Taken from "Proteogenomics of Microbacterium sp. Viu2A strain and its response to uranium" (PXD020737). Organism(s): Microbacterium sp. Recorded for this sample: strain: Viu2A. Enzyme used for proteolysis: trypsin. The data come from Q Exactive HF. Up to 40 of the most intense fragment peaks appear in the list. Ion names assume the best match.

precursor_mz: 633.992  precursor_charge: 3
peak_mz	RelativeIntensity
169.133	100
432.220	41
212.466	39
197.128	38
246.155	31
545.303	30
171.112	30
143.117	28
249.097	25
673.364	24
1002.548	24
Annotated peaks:
m/z 246.155: y2
m/z 432.220: y4
m/z 545.303: y5
m/z 673.364: y6
m/z 171.112: b2
m/z 143.117: a2
m/z 169.133: internal PV-CO
m/z 197.128: internal PV
Putative IDs:
  VAPVMTRDEVEQLGEAR (90%)
Share of listed intensity explained: 79%
Bonds covered: 5 of 16
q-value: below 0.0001
Source protein: GntR family transcriptional regulator (PWF71_02420, A0AAJ6AP43)
Protein positions: 72-88
Measured neutral mass: 1898.954 Da
Stretches of unproven order: V1-A2, P3-E11, G14-E15, A16-R17